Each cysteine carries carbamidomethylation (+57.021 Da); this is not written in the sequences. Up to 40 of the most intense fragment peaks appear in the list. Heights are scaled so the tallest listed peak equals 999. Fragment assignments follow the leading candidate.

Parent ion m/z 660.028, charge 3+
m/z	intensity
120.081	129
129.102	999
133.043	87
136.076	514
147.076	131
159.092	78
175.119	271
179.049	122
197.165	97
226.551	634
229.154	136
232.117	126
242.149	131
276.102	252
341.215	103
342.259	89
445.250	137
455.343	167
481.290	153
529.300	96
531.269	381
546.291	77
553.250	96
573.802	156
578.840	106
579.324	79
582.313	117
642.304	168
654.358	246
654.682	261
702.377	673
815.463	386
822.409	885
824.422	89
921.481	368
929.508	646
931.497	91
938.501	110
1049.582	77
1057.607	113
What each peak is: 175.119 -> y1, 546.291 -> y4, 702.377 -> y6, 815.463 -> y7, 929.508 -> y8, 1057.607 -> y9, 529.300 -> y9++, 578.840 -> y10++, 481.290 -> b4, 822.409 -> b7, 921.481 -> b8, 1049.582 -> b9, 582.313 -> b10++, 573.802 -> b10-NH3++, 654.358 -> p-NH3+++
Putative IDs:
#1 RPNIPEDVKNLGVEIER | high
Mods: none
Elemental formula: C85H144N26O28
Monoisotopic mass: 1977.0643 Da
Matched intensity: 46%
Bond coverage: 8 of 16
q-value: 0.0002
Protein: Dihydrolipoyl dehydrogenase (lpdA, A0ABX5QR84)
Protein positions: 268-284
Neutral mass: 1977.062 Da

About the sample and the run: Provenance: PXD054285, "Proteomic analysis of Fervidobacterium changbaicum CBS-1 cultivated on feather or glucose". Species: Fervidobacterium changbaicum. Sample conditions: strain: CBS-1; genome: CP026721. Digestion protease: trypsin. Instrument | Orbitrap Exploris 480.